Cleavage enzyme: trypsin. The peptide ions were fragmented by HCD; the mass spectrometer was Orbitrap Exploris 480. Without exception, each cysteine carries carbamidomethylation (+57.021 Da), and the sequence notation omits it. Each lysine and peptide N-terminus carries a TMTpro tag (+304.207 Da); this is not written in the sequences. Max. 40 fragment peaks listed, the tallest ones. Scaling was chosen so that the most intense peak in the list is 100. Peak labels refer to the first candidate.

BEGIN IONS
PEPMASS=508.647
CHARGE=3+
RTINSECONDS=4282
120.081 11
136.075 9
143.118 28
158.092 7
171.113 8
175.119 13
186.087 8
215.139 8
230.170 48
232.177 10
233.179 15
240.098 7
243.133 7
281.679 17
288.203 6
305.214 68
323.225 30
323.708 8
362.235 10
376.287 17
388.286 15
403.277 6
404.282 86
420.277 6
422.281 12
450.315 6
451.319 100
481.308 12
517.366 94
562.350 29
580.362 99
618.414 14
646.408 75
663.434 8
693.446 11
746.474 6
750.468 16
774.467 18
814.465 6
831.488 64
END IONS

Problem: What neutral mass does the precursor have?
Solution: Take the m/z, subtract 1.00728, multiply what remains by 3, and you get 1522.919 Da.

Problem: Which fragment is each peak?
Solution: 143.118: internal GL-CO, 158.092: internal QG-CO, 171.113: internal GL, 186.087: internal QG, 215.139: internal LE-CO, 243.133: internal LE, 281.679: y2-H2O++, 305.214: tag ion, 376.287: a1, 404.282: b1, 451.319: y1, 517.366: b2, 562.350: y2-H2O, 580.362: y2, 618.414: a3, 646.408: b3, 693.446: y3, 746.474: a4, 750.468: y4, 774.467: b4, 814.465: b5-NH3, 831.488: b5

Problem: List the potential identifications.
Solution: VLEQGLEK
Match probability: 0.99
Close rivals: none close

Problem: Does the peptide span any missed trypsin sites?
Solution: Count: 0.

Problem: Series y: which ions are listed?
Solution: y1, y2, y3 and y4.

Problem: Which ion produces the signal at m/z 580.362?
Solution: That's y2 at m/z 580.362, in other words the last 2 residues (EK), charge 1+.